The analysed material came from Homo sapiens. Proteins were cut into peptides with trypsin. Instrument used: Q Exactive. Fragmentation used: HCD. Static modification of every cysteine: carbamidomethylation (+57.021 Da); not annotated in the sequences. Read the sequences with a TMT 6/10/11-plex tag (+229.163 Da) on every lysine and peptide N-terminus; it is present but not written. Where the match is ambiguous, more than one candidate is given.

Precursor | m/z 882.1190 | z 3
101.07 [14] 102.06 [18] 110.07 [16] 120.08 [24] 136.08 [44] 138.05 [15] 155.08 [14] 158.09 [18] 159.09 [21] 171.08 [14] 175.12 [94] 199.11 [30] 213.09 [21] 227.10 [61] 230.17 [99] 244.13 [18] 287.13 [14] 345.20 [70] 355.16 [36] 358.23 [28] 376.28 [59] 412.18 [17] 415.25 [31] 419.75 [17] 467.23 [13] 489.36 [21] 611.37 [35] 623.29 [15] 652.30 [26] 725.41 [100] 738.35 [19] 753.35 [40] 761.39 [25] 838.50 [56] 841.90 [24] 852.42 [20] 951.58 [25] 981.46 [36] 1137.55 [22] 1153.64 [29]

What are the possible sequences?
QGPVNLLSDPEQGVEVTGQYER - 99%

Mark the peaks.
101.07 imm Q; 102.06 imm E; 136.08 imm Y; 155.08 int. GP; 158.09 y1-NH3; 175.12 y1; 199.11 int. PE-CO; 213.09 int. DP; 227.10 int. PE; 230.17 whole tag; 287.13 y2-NH3; 355.16 int. PEQ; 358.23 b1; 412.18 int. PEQG; 415.25 b2; 467.23 y3; 611.37 b4; 652.30 y5; 725.41 b5; 753.35 y6; 838.50 b6; 852.42 y7; 951.58 b7; 981.46 y8; 1137.55 y10; 1153.64 b9

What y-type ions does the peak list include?
y1, y3, y5, y6, y7, y8 and y10.

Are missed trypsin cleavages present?
Zero missed sites.

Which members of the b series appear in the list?
b1, b2, b4, b5, b6, b7 and b9.

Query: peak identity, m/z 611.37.
m/z 611.37 is labelled b4, which refers to the first 4 residues (QGPV), charge 1+.